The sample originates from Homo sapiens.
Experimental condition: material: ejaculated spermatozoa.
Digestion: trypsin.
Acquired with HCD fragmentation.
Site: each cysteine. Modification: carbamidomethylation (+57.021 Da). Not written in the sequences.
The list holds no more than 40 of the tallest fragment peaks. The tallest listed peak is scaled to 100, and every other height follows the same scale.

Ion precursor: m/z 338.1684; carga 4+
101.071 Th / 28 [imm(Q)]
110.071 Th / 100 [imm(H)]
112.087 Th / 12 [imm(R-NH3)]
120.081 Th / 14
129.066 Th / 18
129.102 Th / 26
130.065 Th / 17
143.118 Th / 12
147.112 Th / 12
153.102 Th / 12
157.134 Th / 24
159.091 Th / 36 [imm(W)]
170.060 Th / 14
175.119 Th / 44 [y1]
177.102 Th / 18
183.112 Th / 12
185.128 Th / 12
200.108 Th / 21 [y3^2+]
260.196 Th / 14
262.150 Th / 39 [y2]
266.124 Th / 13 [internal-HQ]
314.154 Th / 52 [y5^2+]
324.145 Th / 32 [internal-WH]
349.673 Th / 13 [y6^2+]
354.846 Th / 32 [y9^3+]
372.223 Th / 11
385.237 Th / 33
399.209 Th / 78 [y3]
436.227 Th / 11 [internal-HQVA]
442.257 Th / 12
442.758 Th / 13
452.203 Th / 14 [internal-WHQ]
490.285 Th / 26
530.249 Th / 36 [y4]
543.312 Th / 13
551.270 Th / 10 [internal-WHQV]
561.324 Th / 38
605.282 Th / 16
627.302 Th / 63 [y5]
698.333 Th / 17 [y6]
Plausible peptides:
  TWHQVAPMHSR: 99%
Calculated mass: 1348.6459 Da | Mass error: -1.0 ppm | Backbone bonds with an ion: 7 of 10 | Protein: Kelch-like protein 10 (KLHL10, Q6JEL2) | Residues: 365-375 | Taxon: Homo sapiens